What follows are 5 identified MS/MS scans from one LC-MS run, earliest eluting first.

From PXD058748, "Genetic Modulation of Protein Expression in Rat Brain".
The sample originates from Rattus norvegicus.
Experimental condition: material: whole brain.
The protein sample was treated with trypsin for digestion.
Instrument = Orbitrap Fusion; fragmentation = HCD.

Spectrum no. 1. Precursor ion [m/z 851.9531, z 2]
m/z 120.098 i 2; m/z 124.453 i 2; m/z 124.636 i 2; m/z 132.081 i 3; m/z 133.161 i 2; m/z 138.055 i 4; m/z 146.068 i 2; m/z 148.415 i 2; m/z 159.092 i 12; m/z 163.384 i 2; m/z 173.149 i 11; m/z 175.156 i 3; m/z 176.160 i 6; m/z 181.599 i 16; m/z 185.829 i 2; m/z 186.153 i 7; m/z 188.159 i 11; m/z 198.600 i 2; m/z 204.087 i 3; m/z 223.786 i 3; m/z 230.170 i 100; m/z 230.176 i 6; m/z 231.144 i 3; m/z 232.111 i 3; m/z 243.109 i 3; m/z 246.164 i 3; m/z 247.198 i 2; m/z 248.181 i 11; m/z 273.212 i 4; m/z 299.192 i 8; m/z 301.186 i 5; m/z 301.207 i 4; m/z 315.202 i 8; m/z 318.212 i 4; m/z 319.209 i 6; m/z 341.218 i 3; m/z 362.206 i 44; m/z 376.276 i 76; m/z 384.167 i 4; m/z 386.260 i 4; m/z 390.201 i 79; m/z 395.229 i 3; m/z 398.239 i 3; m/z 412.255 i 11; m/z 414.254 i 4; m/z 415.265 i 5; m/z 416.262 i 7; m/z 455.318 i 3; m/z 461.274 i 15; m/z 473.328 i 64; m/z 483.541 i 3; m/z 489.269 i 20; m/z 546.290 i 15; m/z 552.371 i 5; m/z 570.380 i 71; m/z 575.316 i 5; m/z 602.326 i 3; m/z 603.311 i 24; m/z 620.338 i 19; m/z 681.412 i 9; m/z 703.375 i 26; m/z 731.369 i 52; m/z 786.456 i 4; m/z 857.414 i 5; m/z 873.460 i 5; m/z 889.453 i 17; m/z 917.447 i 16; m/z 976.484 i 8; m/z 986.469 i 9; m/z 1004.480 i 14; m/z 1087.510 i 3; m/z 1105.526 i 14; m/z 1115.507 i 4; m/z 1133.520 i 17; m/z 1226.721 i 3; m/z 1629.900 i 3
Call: (tmt)-C(cam)VGGQWSEPPK(tmt)
Chance of being right: 99%
Annotation:
376.28 → y1
473.33 → y2
570.38 → y3
786.46 → y5
390.20 → b1
489.27 → b2
546.29 → b3
603.31 → b4
731.37 → b5
917.45 → b6
1004.48 → b7
1133.52 → b8
455.32 → y2-18
552.37 → y3-18
681.41 → y4-18
986.47 → b7-18
1115.51 → b8-18
362.21 → a1
461.27 → a2
575.32 → a4
703.38 → a5
889.45 → a6
976.48 → a7
1105.53 → a8
243.11 → internal-GGQ
159.09 → immonium W
230.17 → intact tag

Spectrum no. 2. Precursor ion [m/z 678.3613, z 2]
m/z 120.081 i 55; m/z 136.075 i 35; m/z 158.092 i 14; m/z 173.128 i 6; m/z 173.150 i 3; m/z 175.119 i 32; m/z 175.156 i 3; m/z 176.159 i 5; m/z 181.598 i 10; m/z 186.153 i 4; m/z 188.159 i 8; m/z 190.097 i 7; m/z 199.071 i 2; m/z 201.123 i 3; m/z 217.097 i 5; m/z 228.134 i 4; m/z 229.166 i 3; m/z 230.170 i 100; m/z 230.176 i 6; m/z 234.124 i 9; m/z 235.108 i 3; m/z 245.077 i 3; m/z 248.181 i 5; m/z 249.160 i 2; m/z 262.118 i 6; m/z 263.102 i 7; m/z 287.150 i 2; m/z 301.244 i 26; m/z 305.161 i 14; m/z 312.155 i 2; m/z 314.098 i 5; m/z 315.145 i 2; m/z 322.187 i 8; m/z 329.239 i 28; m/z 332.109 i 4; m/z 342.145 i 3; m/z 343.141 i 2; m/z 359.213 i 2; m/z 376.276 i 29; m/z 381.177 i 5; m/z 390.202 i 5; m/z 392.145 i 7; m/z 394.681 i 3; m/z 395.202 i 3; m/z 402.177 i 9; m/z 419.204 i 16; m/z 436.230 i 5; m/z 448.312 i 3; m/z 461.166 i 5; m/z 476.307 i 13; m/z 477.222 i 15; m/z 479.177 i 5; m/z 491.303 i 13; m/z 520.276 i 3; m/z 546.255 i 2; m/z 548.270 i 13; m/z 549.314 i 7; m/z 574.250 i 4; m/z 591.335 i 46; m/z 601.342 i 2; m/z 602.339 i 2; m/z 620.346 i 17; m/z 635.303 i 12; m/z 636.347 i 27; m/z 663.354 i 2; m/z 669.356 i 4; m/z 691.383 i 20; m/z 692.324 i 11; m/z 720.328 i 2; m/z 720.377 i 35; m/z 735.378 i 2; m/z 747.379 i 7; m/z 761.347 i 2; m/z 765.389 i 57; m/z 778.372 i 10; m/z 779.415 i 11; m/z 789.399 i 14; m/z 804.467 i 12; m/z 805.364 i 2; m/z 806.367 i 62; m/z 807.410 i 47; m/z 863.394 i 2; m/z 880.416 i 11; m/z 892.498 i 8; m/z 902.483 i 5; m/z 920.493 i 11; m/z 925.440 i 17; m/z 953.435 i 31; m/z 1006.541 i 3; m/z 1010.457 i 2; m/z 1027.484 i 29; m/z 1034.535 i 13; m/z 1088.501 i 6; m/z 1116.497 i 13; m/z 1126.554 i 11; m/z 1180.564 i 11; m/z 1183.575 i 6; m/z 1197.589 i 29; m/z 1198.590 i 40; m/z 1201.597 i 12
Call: (tmt)-VFDESLNFR
Chance of being right: 99%
Annotation:
175.12 → y1
322.19 → y2
436.23 → y3
549.31 → y4
636.35 → y5
765.39 → y6
880.42 → y7
1027.48 → y8
329.24 → b1
476.31 → b2
591.34 → b3
720.38 → b4
807.41 → b5
920.49 → b6
1034.54 → b7
158.09 → y1-17
305.16 → y2-17
419.20 → y3-17
747.38 → y6-18
863.39 → y7-17
1010.46 → y8-17
789.40 → b5-18
902.48 → b6-18
301.24 → a1
448.31 → a2
779.42 → a5
892.50 → a6
1006.54 → a7
669.36 → p-18^2
173.13 → internal-SL-28
201.12 → internal-SL
228.13 → internal-LN
234.12 → internal-NF-28
235.11 → internal-FD-28
245.08 → internal-DE
262.12 → internal-NF
263.10 → internal-FD
314.10 → internal-DES-18
332.11 → internal-DES
392.15 → internal-FDE
479.18 → internal-FDES
120.08 → immonium F
230.17 → intact tag

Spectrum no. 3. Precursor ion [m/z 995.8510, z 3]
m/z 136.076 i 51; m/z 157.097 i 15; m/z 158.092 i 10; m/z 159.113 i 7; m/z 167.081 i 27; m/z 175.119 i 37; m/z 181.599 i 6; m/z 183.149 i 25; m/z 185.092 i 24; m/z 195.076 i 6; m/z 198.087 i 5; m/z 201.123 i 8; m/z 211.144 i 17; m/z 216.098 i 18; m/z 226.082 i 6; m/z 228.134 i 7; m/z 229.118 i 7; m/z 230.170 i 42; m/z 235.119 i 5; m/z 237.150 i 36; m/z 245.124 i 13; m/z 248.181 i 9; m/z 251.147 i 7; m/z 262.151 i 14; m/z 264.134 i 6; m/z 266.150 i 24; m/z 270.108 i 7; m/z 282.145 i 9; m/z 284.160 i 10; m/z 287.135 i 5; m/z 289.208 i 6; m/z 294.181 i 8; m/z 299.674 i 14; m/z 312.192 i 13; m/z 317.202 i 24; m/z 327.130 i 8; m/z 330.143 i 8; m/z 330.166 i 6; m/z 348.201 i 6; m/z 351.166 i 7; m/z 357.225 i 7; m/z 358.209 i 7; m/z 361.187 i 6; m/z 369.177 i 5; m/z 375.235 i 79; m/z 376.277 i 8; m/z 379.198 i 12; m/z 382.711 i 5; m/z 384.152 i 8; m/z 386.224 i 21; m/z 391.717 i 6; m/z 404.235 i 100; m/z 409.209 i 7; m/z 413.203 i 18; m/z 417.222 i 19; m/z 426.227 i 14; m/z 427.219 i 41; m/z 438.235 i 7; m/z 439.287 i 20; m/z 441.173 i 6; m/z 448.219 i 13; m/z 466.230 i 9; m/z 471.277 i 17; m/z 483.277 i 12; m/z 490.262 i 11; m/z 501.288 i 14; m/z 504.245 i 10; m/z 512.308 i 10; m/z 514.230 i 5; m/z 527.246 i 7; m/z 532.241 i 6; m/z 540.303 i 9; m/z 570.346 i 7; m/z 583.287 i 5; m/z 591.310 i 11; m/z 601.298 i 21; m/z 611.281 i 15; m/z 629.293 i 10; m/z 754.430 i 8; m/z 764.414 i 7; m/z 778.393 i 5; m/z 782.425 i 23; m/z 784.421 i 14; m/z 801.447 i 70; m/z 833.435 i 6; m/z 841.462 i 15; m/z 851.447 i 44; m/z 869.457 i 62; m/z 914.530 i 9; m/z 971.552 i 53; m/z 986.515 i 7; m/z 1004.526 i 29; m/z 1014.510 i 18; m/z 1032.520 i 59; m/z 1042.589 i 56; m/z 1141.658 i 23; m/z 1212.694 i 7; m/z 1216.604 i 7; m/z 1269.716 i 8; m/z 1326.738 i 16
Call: (tmt)-SSPPPSSYPSVENTGGAVAGLPLTDLSR
Chance of being right: 99%
Annotation:
175.12 → y1
262.15 → y2
375.24 → y3
490.26 → y4
591.31 → y5
801.45 → y7
914.53 → y8
971.55 → y9
1042.59 → y10
1141.66 → y11
1212.69 → y12
1269.72 → y13
1326.74 → y14
317.20 → b1
404.24 → b2
501.29 → b3
782.43 → b6
869.46 → b7
1032.52 → b8
1216.60 → b10
158.09 → y1-17
245.12 → y2-17
357.23 → y3-18
358.21 → y3-17
784.42 → y7-17
386.22 → b2-18
483.28 → b3-18
764.41 → b6-18
851.45 → b7-18
1014.51 → b8-18
289.21 → a1
754.43 → a6
841.46 → a7
1004.53 → a8
157.10 → internal-SP-28
167.08 → internal-SP-18
183.15 → internal-LP-28
185.09 → internal-SP
198.09 → internal-NT-18
201.12 → internal-LS
211.14 → internal-LP
216.10 → internal-NT
228.13 → internal-GAV
229.12 → internal-VE
264.13 → internal-SPP-18
266.15 → internal-PSV-18
282.15 → internal-SPP
284.16 → internal-PSV
287.14 → internal-TGGA
294.18 → internal-PLT-18
312.19 → internal-PLT
330.14 → internal-NTGG
330.17 → internal-LTD
369.18 → internal-PPSS
379.20 → internal-SPPP
413.20 → internal-PSVE
427.22 → internal-PLTD
466.23 → internal-PPPSS
527.25 → internal-PSVEN
532.24 → internal-PPSSY
540.30 → internal-PLTDL
629.29 → internal-PPPSSY
136.08 → immonium Y
230.17 → intact tag

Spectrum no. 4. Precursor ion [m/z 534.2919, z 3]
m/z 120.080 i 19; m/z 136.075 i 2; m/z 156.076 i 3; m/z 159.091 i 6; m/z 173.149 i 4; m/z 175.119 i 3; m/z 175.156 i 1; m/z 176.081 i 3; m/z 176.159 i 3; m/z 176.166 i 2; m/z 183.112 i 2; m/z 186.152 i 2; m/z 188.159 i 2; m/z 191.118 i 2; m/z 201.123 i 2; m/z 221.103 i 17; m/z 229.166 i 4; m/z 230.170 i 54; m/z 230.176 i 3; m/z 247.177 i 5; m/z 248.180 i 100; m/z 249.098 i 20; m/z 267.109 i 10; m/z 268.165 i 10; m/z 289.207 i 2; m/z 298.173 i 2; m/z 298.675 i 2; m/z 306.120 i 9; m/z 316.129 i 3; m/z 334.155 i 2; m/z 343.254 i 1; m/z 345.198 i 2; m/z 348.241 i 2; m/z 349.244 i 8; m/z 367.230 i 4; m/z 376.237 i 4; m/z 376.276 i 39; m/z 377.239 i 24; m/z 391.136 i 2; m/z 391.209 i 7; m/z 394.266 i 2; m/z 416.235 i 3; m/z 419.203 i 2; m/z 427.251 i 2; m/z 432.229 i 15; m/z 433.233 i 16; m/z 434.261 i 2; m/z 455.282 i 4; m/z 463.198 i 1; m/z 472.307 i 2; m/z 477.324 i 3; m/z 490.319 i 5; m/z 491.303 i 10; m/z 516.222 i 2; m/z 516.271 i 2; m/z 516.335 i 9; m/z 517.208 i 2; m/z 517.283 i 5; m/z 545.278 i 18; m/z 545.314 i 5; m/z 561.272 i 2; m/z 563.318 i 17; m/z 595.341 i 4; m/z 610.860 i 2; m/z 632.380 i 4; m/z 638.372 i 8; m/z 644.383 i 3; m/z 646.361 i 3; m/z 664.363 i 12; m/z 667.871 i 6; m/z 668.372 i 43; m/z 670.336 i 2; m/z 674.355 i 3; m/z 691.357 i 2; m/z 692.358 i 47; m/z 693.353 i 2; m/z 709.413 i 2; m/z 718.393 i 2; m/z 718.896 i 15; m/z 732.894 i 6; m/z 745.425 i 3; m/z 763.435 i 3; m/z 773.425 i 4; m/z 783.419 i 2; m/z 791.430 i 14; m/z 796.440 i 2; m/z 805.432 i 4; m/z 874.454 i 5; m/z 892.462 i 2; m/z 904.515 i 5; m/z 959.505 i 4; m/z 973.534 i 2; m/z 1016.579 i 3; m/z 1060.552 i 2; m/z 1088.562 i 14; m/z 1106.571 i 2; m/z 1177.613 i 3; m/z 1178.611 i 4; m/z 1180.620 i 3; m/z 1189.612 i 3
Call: (tmt)-GEEFLSAFDK(tmt)
Chance of being right: 99%
Annotation:
376.28 → y1
491.30 → y2
638.37 → y3
709.41 → y4
796.44 → y5
416.24 → b2
545.28 → b3
805.43 → b5
892.46 → b6
874.45 → b6-18
517.28 → a3
120.08 → immonium F
230.17 → intact tag

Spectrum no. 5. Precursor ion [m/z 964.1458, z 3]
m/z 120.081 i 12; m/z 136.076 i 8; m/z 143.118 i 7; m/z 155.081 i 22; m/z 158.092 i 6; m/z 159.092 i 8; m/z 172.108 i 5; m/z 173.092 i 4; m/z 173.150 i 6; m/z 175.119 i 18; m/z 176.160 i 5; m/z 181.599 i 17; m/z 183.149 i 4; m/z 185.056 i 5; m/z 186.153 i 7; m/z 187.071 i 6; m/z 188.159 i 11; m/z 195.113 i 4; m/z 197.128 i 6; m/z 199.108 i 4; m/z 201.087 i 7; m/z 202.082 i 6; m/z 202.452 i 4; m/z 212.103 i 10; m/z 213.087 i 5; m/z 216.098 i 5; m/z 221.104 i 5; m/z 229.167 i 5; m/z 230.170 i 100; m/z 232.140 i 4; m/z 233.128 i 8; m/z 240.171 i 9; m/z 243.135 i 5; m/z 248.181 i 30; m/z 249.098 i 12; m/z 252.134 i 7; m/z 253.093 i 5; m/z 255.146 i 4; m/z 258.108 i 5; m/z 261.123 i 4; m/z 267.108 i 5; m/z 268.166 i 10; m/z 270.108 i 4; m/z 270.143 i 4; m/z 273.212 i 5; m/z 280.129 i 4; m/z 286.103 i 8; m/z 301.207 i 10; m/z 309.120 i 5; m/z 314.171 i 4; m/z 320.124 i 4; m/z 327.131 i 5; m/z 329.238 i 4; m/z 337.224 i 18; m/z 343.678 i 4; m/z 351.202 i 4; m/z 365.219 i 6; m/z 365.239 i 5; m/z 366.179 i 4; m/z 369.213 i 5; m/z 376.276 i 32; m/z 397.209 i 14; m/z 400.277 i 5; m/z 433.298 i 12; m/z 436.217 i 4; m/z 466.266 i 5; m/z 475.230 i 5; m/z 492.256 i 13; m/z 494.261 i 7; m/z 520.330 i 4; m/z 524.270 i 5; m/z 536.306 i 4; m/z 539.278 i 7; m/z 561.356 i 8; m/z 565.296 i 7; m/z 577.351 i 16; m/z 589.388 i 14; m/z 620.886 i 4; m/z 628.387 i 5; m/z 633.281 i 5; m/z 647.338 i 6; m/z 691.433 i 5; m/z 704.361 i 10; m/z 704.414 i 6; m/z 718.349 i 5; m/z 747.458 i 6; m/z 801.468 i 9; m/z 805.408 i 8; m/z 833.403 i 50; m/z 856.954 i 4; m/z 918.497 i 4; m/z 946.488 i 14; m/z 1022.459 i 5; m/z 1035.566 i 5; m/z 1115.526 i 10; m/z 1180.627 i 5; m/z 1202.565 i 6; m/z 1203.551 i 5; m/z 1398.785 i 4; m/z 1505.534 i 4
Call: (tmt)-AVC(cam)SGEITDSAGVVLSPNWPEPYGR
Chance of being right: 99%
Annotation:
175.12 → y1
232.14 → y2
492.26 → y4
718.35 → y6
1115.53 → y9
1202.57 → y10
301.21 → b1
400.28 → b2
647.34 → b4
704.36 → b5
833.40 → b6
946.49 → b7
158.09 → y1-17
475.23 → y4-17
273.21 → a1
805.41 → a6
918.50 → a7
216.10 → internal-SAG
136.08 → immonium Y
159.09 → immonium W
230.17 → intact tag